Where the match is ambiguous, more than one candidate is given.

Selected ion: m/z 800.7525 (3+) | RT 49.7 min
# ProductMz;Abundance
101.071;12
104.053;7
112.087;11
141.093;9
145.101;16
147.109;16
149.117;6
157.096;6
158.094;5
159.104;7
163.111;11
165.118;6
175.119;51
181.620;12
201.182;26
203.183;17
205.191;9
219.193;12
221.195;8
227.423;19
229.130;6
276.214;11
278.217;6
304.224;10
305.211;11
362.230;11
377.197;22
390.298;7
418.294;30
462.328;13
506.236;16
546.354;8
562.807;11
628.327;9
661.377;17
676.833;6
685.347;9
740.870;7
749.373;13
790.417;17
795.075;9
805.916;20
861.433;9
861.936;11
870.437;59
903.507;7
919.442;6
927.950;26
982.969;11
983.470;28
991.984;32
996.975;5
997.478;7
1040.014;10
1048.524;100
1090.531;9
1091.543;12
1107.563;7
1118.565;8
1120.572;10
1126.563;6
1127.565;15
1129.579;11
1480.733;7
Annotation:
101.07: imm. Q
104.05: imm. M
112.09: imm. R-NH3
158.09: y1-NH3
175.12: y1
229.13: y2-NH3
305.21: whole tag
377.20: y3
390.30: a1
418.29: b1
506.24: y4
546.35: b2
562.81: y6++
628.33: y7++
661.38: b3
676.83: y8-NH3++
685.35: y8++
740.87: y9-NH3++
749.37: y9++
790.42: b4
795.08: parent-NH3+++
805.92: y10++
861.43: y11-H2O++
861.94: y11-NH3++
870.44: y11++
903.51: b5
919.44: y12-NH3++
927.95: y12++
982.97: y13-H2O++
983.47: y13-NH3++
991.98: y13++
1107.56: y6-NH3
1480.73: y9-NH3
Candidates:
  [iTRAQ8plex]-LQDEIQNMK[iTRAQ8plex]E[Carbamidomethyl]EMAR: uncertain
  [iTRAQ8plex]-LQDEIQNM[Carbamidomethyl]K[iTRAQ8plex]EEMAR: outside chance
Species: Capra hircus
Observed mass: 2399.236 Da

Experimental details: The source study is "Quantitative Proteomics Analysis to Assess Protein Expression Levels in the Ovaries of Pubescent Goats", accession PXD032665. Taxon: Capra hircus. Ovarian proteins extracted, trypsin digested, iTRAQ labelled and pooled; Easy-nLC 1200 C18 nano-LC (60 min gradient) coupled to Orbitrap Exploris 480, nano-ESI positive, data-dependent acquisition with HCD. Digestion enzyme: trypsin.